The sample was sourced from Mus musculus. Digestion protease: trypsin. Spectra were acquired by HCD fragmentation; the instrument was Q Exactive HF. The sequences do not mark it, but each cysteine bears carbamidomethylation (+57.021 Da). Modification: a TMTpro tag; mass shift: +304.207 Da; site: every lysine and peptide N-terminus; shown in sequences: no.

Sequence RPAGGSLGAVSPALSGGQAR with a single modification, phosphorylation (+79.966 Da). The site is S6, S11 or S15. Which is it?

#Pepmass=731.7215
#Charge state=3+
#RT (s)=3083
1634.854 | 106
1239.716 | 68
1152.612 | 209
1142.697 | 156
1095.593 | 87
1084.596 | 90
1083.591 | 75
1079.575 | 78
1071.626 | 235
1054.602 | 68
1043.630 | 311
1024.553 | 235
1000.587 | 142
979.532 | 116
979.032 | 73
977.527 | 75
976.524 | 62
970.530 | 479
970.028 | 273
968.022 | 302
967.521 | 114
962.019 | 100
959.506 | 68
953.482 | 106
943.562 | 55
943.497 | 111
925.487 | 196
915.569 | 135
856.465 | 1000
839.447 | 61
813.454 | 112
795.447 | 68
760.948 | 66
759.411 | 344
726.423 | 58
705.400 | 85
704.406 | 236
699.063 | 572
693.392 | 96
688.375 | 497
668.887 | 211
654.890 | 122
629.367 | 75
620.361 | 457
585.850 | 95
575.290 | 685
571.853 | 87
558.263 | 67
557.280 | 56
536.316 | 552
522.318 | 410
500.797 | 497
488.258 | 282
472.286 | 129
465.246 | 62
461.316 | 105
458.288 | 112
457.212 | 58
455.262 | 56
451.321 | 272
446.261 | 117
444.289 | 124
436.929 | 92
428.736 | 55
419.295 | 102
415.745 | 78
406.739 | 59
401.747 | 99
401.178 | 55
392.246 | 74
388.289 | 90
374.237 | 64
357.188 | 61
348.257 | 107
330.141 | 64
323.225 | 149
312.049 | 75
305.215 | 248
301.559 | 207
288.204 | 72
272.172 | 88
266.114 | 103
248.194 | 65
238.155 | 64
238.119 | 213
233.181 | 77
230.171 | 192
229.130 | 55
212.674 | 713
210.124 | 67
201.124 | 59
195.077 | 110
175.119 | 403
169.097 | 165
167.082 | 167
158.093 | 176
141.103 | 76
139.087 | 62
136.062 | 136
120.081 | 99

A modification at S11 accounts for y6 at 575.290, y7 at 688.375 and y9 at 856.465, whereas one at S15 does not. b8++ at 500.797, b9++ at 536.316 and b9 at 1071.626 will fit S11 but will not fit S6. The answer is S11, corresponding to RPAGGSLGAVS(ph)PALSGGQAR.

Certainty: 99%
Identified fragments:
141.103  internal-PA-CO
158.093  y1-NH3
169.097  internal-PA
175.119  y1
201.124  internal-SL
229.130  y2-NH3
305.215  cleaved tag
330.141  internal-SGGQ
357.188  y3-NH3
406.739  b6-H2O++
415.745  b6++
428.736  y9++
461.316  b1
472.286  b7++
488.258  y5
500.797  b8++
536.316  b9++
557.280  y6-H2O
558.263  y6-NH3
575.290  y6
585.850  b10++
620.361  b11-H3PO4++
668.887  b12-H3PO4++
688.375  y7
699.063  prec-H3PO4+++
704.406  b13-H3PO4++
726.423  b5-NH3
759.411  y8
760.948  b14-H3PO4++
813.454  b6-NH3
856.465  y9
915.569  a7
925.487  y10-H3PO4
943.562  b7
1000.587  b8
1024.553  y11-H3PO4
1043.630  a9
1054.602  b9-NH3
1071.626  b9
1095.593  y12-H3PO4
1152.612  y13-H3PO4
1239.716  b11-H3PO4
1634.854  y19-H3PO4